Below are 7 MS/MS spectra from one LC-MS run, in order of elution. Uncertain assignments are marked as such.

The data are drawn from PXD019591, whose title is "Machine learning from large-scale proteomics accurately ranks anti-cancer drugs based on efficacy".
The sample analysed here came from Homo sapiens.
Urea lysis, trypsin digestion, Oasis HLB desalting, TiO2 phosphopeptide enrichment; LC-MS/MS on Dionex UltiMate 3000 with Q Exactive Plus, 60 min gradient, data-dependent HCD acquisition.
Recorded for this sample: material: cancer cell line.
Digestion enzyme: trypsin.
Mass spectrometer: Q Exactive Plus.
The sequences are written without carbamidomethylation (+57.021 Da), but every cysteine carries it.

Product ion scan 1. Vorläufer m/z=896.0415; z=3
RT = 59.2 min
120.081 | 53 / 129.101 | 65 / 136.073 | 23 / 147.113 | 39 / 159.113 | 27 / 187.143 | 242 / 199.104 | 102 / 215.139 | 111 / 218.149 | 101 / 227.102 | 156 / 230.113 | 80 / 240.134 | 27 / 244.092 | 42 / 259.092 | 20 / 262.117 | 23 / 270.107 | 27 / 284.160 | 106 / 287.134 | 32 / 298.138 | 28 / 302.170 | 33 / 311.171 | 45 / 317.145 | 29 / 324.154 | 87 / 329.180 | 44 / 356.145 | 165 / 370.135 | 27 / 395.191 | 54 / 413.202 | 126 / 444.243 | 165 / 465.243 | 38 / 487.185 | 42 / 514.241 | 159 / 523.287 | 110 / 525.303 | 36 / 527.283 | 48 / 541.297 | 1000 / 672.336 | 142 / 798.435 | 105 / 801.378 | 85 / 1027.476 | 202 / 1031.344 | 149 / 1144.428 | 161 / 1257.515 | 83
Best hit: TLSVAAAFNEDEDS(ph)EPEEMPPEAK
Posterior probability: 80%
Alternatives: TLS(ph)VAAAFNEDEDSEPEEMPPEAK (10%)
The peaks do not settle the modification site.
Peak assignments, taking the likeliest candidate:
120.081 | 53 immonium F / 129.101 | 65 y(1)-18 / 136.073 | 23 none / 147.113 | 39 y(1) / 159.113 | 27 none / 187.143 | 242 a(2) / 199.104 | 102 none / 215.139 | 111 b(2) / 218.149 | 101 y(2) / 227.102 | 156 internal EP / 230.113 | 80 none / 240.134 | 27 none / 244.092 | 42 internal NE / 259.092 | 20 internal EE / 262.117 | 23 internal FN / 270.107 | 27 none / 284.160 | 106 b(3)-18 / 287.134 | 32 none / 298.138 | 28 internal PEA / 302.170 | 33 b(3) / 311.171 | 45 none / 317.145 | 29 none / 324.154 | 87 internal PPE / 329.180 | 44 y(3)-18 / 356.145 | 165 internal EPE / 370.135 | 27 none / 395.191 | 54 internal PPEA / 413.202 | 126 none / 444.243 | 165 y(4) / 465.243 | 38 none / 487.185 | 42 internal PEEM / 514.241 | 159 y(9)(2+) / 523.287 | 110 y(5)-18 / 525.303 | 36 b(6)-18 / 527.283 | 48 none / 541.297 | 1000 y(5) / 672.336 | 142 y(6) / 798.435 | 105 none / 801.378 | 85 y(7) / 1027.476 | 202 y(9) / 1031.344 | 149 none / 1144.428 | 161 none / 1257.515 | 83 none

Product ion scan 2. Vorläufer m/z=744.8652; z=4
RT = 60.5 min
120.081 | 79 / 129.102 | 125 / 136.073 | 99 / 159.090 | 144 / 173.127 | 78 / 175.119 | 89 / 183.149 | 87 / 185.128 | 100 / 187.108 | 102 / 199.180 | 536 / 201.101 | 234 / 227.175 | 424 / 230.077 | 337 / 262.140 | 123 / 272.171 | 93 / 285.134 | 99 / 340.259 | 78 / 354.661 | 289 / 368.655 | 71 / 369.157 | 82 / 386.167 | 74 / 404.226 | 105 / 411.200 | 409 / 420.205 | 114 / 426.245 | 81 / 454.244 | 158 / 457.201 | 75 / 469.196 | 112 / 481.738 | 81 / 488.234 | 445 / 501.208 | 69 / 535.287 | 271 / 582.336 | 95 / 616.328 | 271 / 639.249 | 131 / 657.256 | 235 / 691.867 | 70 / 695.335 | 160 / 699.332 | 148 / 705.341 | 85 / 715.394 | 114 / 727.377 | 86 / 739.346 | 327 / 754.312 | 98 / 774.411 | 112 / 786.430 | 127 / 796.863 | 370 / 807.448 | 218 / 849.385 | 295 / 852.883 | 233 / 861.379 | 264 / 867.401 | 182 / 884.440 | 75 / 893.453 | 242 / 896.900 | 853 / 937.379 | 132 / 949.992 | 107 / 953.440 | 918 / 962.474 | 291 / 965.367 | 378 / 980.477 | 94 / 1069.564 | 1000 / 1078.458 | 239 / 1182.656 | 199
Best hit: FHDTSS(ph)PLLISGTSAAELPWAVKPEDK
Posterior probability: 75%
Alternatives: FHDTS(ph)SPLLISGTSAAELPWAVKPEDK (25%)
The peaks do not settle the modification site.
Peak assignments, taking the likeliest candidate:
120.081 | 79 immonium F / 129.102 | 125 y(1)-18 / 136.073 | 99 none / 159.090 | 144 immonium W / 173.127 | 78 none / 175.119 | 89 none / 183.149 | 87 none / 185.128 | 100 none / 187.108 | 102 none / 199.180 | 536 none / 201.101 | 234 none / 227.175 | 424 none / 230.077 | 337 none / 262.140 | 123 y(2) / 272.171 | 93 none / 285.134 | 99 b(2) / 340.259 | 78 internal LLI / 354.661 | 289 none / 368.655 | 71 none / 369.157 | 82 none / 386.167 | 74 none / 404.226 | 105 none / 411.200 | 409 none / 420.205 | 114 none / 426.245 | 81 none / 454.244 | 158 internal PWAV / 457.201 | 75 none / 469.196 | 112 none / 481.738 | 81 none / 488.234 | 445 y(4) / 501.208 | 69 b(4) / 535.287 | 271 y(9)(2+) / 582.336 | 95 internal PWAVK / 616.328 | 271 y(5) / 639.249 | 131 none / 657.256 | 235 b(6)-98 / 691.867 | 70 y(12)(2+) / 695.335 | 160 none / 699.332 | 148 none / 705.341 | 85 none / 715.394 | 114 y(6) / 727.377 | 86 none / 739.346 | 327 none / 754.312 | 98 b(7)-98 / 774.411 | 112 none / 786.430 | 127 y(7) / 796.863 | 370 none / 807.448 | 218 none / 849.385 | 295 none / 852.883 | 233 none / 861.379 | 264 none / 867.401 | 182 b(8)-98 / 884.440 | 75 y(17)-18(2+) / 893.453 | 242 y(17)(2+) / 896.900 | 853 none / 937.379 | 132 a(8) / 949.992 | 107 y(18)(2+) / 953.440 | 918 none / 962.474 | 291 none / 965.367 | 378 b(8) / 980.477 | 94 b(9)-98 / 1069.564 | 1000 y(9) / 1078.458 | 239 b(9) / 1182.656 | 199 y(10)

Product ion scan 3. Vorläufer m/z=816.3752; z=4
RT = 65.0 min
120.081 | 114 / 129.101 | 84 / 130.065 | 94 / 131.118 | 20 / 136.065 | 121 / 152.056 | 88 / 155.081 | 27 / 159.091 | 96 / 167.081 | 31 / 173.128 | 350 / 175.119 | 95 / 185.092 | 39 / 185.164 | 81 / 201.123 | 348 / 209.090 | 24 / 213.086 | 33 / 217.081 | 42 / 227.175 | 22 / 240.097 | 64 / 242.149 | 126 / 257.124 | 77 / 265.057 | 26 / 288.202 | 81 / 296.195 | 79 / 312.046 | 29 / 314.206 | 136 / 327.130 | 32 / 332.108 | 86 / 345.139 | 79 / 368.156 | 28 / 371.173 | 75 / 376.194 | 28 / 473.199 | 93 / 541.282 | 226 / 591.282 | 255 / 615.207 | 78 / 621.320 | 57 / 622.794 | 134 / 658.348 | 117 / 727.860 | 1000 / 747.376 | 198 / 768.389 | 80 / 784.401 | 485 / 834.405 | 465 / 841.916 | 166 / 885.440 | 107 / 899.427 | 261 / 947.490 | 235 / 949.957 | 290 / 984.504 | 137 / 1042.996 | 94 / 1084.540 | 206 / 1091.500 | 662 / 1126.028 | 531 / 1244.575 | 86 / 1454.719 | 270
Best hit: SLLQSEQQPS(ph)WTDDLPLCHLSGVGSASNR
Posterior probability: 95%
Alternatives: SLLQS(ph)EQQPSWTDDLPLCHLSGVGSASNR (5%)
The peaks do not settle the modification site.
Peak assignments, taking the likeliest candidate:
120.081 | 114 none / 129.101 | 84 none / 130.065 | 94 none / 131.118 | 20 none / 136.065 | 121 none / 152.056 | 88 none / 155.081 | 27 none / 159.091 | 96 immonium W / 167.081 | 31 none / 173.128 | 350 a(2) / 175.119 | 95 y(1) / 185.092 | 39 none / 185.164 | 81 none / 201.123 | 348 b(2) / 209.090 | 24 none / 213.086 | 33 none / 217.081 | 42 internal SE / 227.175 | 22 internal LL / 240.097 | 64 none / 242.149 | 126 internal LQ / 257.124 | 77 internal QQ / 265.057 | 26 internal PS(ph) / 288.202 | 81 none / 296.195 | 79 b(3)-18 / 312.046 | 29 none / 314.206 | 136 b(3) / 327.130 | 32 internal QSE-18 / 332.108 | 86 internal TDD / 345.139 | 79 internal QSE / 368.156 | 28 none / 371.173 | 75 internal PLC / 376.194 | 28 y(3) / 473.199 | 93 internal QSEQ / 541.282 | 226 none / 591.282 | 255 y(6) / 615.207 | 78 none / 621.320 | 57 internal PLCHL / 622.794 | 134 y(12)(2+) / 658.348 | 117 b(6) / 727.860 | 1000 y(14)(2+) / 747.376 | 198 y(8) / 768.389 | 80 b(7)-18 / 784.401 | 485 y(15)(2+) / 834.405 | 465 y(9) / 841.916 | 166 y(16)(2+) / 885.440 | 107 none / 899.427 | 261 y(17)(2+) / 947.490 | 235 y(10) / 949.957 | 290 y(18)(2+) / 984.504 | 137 none / 1042.996 | 94 y(19)(2+) / 1084.540 | 206 y(11) / 1091.500 | 662 none / 1126.028 | 531 y(21)-98(2+) / 1244.575 | 86 y(12) / 1454.719 | 270 y(14)

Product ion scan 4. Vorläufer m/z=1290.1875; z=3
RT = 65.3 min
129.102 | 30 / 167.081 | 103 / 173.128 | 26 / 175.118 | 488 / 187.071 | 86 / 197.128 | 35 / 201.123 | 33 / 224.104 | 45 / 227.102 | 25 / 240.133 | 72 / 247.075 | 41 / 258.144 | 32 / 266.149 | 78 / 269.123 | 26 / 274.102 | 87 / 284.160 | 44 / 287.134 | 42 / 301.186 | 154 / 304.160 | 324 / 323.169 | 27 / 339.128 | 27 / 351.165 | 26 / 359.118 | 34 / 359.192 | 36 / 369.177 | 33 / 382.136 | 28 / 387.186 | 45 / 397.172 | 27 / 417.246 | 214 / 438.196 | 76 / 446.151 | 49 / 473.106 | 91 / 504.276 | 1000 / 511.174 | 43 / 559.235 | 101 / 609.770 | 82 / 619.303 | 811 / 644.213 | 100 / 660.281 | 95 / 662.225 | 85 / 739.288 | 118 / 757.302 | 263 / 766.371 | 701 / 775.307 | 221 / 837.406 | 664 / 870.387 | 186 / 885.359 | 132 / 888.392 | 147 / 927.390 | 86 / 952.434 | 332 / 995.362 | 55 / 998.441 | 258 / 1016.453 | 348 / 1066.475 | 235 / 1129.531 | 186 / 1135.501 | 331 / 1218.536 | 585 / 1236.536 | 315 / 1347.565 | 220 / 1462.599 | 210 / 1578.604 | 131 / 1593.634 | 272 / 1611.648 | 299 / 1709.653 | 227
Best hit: LSGEGDTDLGALSNDGSDDGPSVMDETS(ph)NDAFDSLER
Posterior probability: 95%
Alternatives: none
Peak assignments:
129.102 | 30 none / 167.081 | 103 none / 173.128 | 26 a(2) / 175.118 | 488 y(1) / 187.071 | 86 internal GE / 197.128 | 35 none / 201.123 | 33 b(2) / 224.104 | 45 none / 227.102 | 25 none / 240.133 | 72 b(3)-18 / 247.075 | 41 internal MD / 258.144 | 32 b(3) / 266.149 | 78 internal PSV-18 / 269.123 | 26 none / 274.102 | 87 internal SGE / 284.160 | 44 internal PSV / 287.134 | 42 y(2)-17 / 301.186 | 154 none / 304.160 | 324 y(2) / 323.169 | 27 none / 339.128 | 27 none / 351.165 | 26 none / 359.118 | 34 internal GEGD / 359.192 | 36 a(4) / 369.177 | 33 b(4)-18 / 382.136 | 28 none / 387.186 | 45 b(4) / 397.172 | 27 none / 417.246 | 214 y(3) / 438.196 | 76 none / 446.151 | 49 none / 473.106 | 91 none / 504.276 | 1000 y(4) / 511.174 | 43 none / 559.235 | 101 b(6) / 609.770 | 82 none / 619.303 | 811 y(5) / 644.213 | 100 none / 660.281 | 95 b(7) / 662.225 | 85 none / 739.288 | 118 none / 757.302 | 263 b(8)-18 / 766.371 | 701 y(6) / 775.307 | 221 b(8) / 837.406 | 664 y(7) / 870.387 | 186 b(9)-18 / 885.359 | 132 none / 888.392 | 147 b(9) / 927.390 | 86 none / 952.434 | 332 y(8) / 995.362 | 55 none / 998.441 | 258 b(11)-18 / 1016.453 | 348 b(11) / 1066.475 | 235 y(9) / 1129.531 | 186 b(12) / 1135.501 | 331 y(10)-98 / 1218.536 | 585 none / 1236.536 | 315 y(11)-98 / 1347.565 | 220 none / 1462.599 | 210 none / 1578.604 | 131 y(13) / 1593.634 | 272 none / 1611.648 | 299 y(14)-98 / 1709.653 | 227 none

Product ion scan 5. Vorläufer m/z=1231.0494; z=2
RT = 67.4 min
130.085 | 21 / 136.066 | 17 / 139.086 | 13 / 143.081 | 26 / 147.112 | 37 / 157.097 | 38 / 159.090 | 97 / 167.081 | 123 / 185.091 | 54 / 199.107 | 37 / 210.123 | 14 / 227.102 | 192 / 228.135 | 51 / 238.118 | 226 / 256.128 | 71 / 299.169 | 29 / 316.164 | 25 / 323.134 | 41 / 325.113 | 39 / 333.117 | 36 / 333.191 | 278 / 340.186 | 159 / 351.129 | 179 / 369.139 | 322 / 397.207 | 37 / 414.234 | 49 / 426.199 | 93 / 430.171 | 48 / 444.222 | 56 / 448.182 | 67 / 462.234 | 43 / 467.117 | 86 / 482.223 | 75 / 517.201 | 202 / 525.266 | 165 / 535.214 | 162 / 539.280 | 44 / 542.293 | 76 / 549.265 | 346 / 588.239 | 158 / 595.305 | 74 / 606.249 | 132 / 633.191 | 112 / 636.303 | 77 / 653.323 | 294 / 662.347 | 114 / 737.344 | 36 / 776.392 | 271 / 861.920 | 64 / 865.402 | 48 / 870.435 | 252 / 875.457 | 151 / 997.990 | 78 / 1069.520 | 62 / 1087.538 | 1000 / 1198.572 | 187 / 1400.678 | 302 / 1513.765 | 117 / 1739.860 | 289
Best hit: (pyro)-QSST(ph)PSAPELGQQPDVNISEWK
Posterior probability: 60%
Alternatives: (pyro)-QSS(ph)TPSAPELGQQPDVNISEWK (20%); (pyro)-QS(ph)STPSAPELGQQPDVNISEWK (20%)
The peaks do not settle the modification site.
Peak assignments, taking the likeliest candidate:
130.085 | 21 y(1)-17 / 136.066 | 17 none / 139.086 | 13 none / 143.081 | 26 none / 147.112 | 37 y(1) / 157.097 | 38 internal PS-28 / 159.090 | 97 immonium W / 167.081 | 123 internal PS-18 / 185.091 | 54 internal PS / 199.107 | 37 internal PE-28 / 210.123 | 14 none / 227.102 | 192 internal PE / 228.135 | 51 internal NI / 238.118 | 226 internal PSA-18 / 256.128 | 71 internal PSA / 299.169 | 29 internal LGQ / 316.164 | 25 y(2)-17 / 323.134 | 41 none / 325.113 | 39 none / 333.117 | 36 none / 333.191 | 278 y(2) / 340.186 | 159 internal PEL / 351.129 | 179 none / 369.139 | 322 b(4)-98 / 397.207 | 37 internal PELG / 414.234 | 49 internal VNIS / 426.199 | 93 internal PDVN / 430.171 | 48 none / 444.222 | 56 y(3)-18 / 448.182 | 67 none / 462.234 | 43 y(3) / 467.117 | 86 b(4) / 482.223 | 75 internal PSAPE / 517.201 | 202 none / 525.266 | 165 internal PELGQ / 535.214 | 162 none / 539.280 | 44 internal PDVNI / 542.293 | 76 none / 549.265 | 346 y(4) / 588.239 | 158 none / 595.305 | 74 internal PSAPEL / 606.249 | 132 none / 633.191 | 112 b(6)-18 / 636.303 | 77 none / 653.323 | 294 internal PELGQQ / 662.347 | 114 y(5) / 737.344 | 36 none / 776.392 | 271 y(6) / 861.920 | 64 y(15)-17(2+) / 865.402 | 48 none / 870.435 | 252 y(15)(2+) / 875.457 | 151 y(7) / 997.990 | 78 y(18)(2+) / 1069.520 | 62 y(9)-18 / 1087.538 | 1000 y(9) / 1198.572 | 187 y(10)-17 / 1400.678 | 302 y(12) / 1513.765 | 117 y(13) / 1739.860 | 289 y(15)

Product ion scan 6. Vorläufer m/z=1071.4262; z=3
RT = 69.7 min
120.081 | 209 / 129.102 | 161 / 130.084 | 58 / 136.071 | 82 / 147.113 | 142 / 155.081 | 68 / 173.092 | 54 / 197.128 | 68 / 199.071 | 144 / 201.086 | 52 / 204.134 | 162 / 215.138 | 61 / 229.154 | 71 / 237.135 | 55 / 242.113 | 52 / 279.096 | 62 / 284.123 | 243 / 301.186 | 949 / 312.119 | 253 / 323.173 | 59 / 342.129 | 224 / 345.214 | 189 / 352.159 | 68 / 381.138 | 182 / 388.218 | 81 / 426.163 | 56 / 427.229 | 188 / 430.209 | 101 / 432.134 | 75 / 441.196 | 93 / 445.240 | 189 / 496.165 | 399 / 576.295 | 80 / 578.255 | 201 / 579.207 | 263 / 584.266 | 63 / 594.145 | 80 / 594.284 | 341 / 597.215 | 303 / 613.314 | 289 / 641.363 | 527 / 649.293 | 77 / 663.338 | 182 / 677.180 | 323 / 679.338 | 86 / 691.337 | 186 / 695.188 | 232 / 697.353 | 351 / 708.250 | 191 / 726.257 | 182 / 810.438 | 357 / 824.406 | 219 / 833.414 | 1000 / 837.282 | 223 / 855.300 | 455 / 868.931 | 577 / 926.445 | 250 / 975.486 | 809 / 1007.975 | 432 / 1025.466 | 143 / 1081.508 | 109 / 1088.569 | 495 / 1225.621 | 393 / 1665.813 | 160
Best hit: (ac)-AS(ph)ES(ph)DTEEFYDAPEDVHLGGGYPVGSPGK
Posterior probability: 45%
Alternatives: (ac)-ASES(ph)DT(ph)EEFYDAPEDVHLGGGYPVGSPGK (40%); (ac)-AS(ph)ESDT(ph)EEFYDAPEDVHLGGGYPVGSPGK (10%)
The peaks do not settle the modification site.
Peak assignments, taking the likeliest candidate:
120.081 | 209 immonium F / 129.102 | 161 y(1)-18 / 130.084 | 58 y(1)-17 / 136.071 | 82 none / 147.113 | 142 y(1) / 155.081 | 68 internal PG / 173.092 | 54 none / 197.128 | 68 internal PV / 199.071 | 144 none / 201.086 | 52 none / 204.134 | 162 y(2) / 215.138 | 61 none / 229.154 | 71 none / 237.135 | 55 internal VH / 242.113 | 52 internal GSP / 279.096 | 62 internal YD / 284.123 | 243 internal DAP / 301.186 | 949 y(3) / 312.119 | 253 b(3)-98 / 323.173 | 59 none / 342.129 | 224 internal PED / 345.214 | 189 none / 352.159 | 68 internal DVH / 381.138 | 182 none / 388.218 | 81 y(4) / 426.163 | 56 internal FYD / 427.229 | 188 y(5)-18 / 430.209 | 101 none / 432.134 | 75 none / 441.196 | 93 internal PEDV / 445.240 | 189 y(5) / 496.165 | 399 none / 576.295 | 80 none / 578.255 | 201 internal PEDVH / 579.207 | 263 none / 584.266 | 63 none / 594.145 | 80 b(5)-98 / 594.284 | 341 none / 597.215 | 303 none / 613.314 | 289 y(13)(2+) / 641.363 | 527 y(7) / 649.293 | 77 none / 663.338 | 182 none / 677.180 | 323 none / 679.338 | 86 none / 691.337 | 186 internal PEDVHL / 695.188 | 232 b(6)-98 / 697.353 | 351 none / 708.250 | 191 none / 726.257 | 182 none / 810.438 | 357 none / 824.406 | 219 y(17)-18(2+) / 833.414 | 1000 y(17)(2+) / 837.282 | 223 none / 855.300 | 455 none / 868.931 | 577 y(18)(2+) / 926.445 | 250 y(19)(2+) / 975.486 | 809 y(11) / 1007.975 | 432 y(20)(2+) / 1025.466 | 143 none / 1081.508 | 109 y(21)(2+) / 1088.569 | 495 y(12) / 1225.621 | 393 y(13) / 1665.813 | 160 y(17)

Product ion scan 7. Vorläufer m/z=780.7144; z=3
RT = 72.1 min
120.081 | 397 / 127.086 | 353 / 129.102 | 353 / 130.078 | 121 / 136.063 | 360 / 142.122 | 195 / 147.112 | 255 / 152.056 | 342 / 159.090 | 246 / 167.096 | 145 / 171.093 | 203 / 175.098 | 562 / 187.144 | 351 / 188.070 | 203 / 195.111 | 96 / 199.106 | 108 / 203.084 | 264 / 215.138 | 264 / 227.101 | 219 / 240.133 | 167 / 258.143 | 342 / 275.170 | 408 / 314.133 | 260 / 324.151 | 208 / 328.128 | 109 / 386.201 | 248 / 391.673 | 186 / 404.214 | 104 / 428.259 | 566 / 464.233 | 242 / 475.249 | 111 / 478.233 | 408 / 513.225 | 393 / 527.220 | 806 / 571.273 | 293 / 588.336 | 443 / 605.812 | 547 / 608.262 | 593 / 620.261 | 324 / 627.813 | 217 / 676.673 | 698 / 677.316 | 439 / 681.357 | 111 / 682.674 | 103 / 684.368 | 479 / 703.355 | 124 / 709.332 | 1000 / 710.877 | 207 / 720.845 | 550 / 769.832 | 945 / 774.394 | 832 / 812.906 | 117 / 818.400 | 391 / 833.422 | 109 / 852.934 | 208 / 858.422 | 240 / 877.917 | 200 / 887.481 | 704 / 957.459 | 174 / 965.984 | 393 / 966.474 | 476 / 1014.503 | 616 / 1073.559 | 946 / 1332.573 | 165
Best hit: LTPPESQS(ph)PLHWLADLAEQK
Posterior probability: 85%
Alternatives: LTPPES(ph)QSPLHWLADLAEQK (15%)
The peaks do not settle the modification site.
Peak assignments, taking the likeliest candidate:
120.081 | 397 none / 127.086 | 353 none / 129.102 | 353 y(1)-18 / 130.078 | 121 none / 136.063 | 360 none / 142.122 | 195 none / 147.112 | 255 y(1) / 152.056 | 342 none / 159.090 | 246 immonium W / 167.096 | 145 none / 171.093 | 203 none / 175.098 | 562 none / 187.144 | 351 a(2) / 188.070 | 203 none / 195.111 | 96 none / 199.106 | 108 none / 203.084 | 264 none / 215.138 | 264 b(2) / 227.101 | 219 none / 240.133 | 167 none / 258.143 | 342 y(2)-17 / 275.170 | 408 y(2) / 314.133 | 260 internal PES / 324.151 | 208 none / 328.128 | 109 none / 386.201 | 248 y(3)-18 / 391.673 | 186 none / 404.214 | 104 y(3) / 428.259 | 566 none / 464.233 | 242 none / 475.249 | 111 y(4) / 478.233 | 408 none / 513.225 | 393 none / 527.220 | 806 none / 571.273 | 293 none / 588.336 | 443 y(5) / 605.812 | 547 y(10)(2+) / 608.262 | 593 none / 620.261 | 324 none / 627.813 | 217 none / 676.673 | 698 none / 677.316 | 439 none / 681.357 | 111 none / 682.674 | 103 none / 684.368 | 479 none / 703.355 | 124 y(6) / 709.332 | 1000 y(18)(3+) / 710.877 | 207 y(12)(2+) / 720.845 | 550 none / 769.832 | 945 none / 774.394 | 832 y(7) / 812.906 | 117 none / 818.400 | 391 none / 833.422 | 109 none / 852.934 | 208 y(15)-98(2+) / 858.422 | 240 none / 877.917 | 200 none / 887.481 | 704 y(8) / 957.459 | 174 none / 965.984 | 393 y(17)-98(2+) / 966.474 | 476 none / 1014.503 | 616 y(18)-98(2+) / 1073.559 | 946 y(9) / 1332.573 | 165 none